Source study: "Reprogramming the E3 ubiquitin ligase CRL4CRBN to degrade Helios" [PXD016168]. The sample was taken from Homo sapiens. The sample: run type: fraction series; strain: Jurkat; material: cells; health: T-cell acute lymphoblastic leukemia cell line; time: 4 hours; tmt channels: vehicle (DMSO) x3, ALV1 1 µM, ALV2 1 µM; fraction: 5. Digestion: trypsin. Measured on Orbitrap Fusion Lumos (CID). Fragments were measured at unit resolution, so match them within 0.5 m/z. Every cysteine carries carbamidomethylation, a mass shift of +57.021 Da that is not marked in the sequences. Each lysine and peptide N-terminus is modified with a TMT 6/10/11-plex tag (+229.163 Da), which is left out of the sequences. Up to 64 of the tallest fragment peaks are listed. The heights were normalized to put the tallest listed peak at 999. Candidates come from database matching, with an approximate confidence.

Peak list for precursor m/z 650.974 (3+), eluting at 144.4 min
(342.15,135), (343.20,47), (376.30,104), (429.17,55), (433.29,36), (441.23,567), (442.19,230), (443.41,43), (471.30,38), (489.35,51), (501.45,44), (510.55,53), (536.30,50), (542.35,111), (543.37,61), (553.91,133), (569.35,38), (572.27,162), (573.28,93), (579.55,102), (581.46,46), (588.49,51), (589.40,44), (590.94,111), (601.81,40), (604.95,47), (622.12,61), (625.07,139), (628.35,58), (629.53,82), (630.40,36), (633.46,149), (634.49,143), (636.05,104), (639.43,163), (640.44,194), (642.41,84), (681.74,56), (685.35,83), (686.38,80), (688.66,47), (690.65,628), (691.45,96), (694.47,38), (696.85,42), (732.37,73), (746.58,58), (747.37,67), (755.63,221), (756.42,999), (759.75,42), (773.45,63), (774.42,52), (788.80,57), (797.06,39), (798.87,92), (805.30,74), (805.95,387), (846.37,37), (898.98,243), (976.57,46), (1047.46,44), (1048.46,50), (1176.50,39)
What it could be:
#1 QLASGSMDSCLMVWH	99%
Modifications: only the fixed ones
Molecular formula: C80[13C]4H132N21[15N]O25S3
Calculated monoisotopic mass: 1949.9001 Da
Intensity explained: 33%
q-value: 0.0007
From protein: POC1 centriolar protein homolog A (POC1A, Q8NBT0)
Residues: 33-47
Protein's organism: Homo sapiens
Precursor neutral mass: 1949.900 Da
Order not shown by the fragments: Q1-L2, S4-G5, D8-S9, W14-H15
Peak identities: 342.15 = y2, 441.23 = y3, 442.19 = y3 isotope, 471.30 = b2, 542.35 = b3, 553.91 = b9(2+), 572.27 = y4, 625.07 = b10-H2O(2+), 633.46 = y10(2+), 685.35 = y5, 690.65 = b11(2+), 773.45 = b6, 1047.46 = y8